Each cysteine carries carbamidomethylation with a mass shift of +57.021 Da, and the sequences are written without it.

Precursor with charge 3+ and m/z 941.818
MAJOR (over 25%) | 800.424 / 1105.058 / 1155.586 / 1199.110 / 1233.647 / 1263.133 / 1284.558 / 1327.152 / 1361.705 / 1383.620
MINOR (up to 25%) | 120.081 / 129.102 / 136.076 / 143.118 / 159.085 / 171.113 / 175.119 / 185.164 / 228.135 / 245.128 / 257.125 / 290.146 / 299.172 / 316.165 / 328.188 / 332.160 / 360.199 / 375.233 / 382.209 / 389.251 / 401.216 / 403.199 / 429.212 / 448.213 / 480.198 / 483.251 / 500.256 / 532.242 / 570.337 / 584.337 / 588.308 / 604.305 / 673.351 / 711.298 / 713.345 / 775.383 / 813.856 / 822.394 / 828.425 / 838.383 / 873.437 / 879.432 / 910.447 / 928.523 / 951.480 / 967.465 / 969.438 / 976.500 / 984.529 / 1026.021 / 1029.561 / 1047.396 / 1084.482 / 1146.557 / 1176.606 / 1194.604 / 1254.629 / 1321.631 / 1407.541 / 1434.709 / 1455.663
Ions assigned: -
Proposed peptide: unknown
Observed mass: 2822.432 Da

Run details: Organism(s): Polytomella sp. SAG 198.80. Conditions of this sample: strain: SAG 198.80; material: cells; medium: HBP medium with butyrate (1 gC/L); time: exponential growth phase. The protease here was trypsin. Note that the instrument was Q Exactive HF.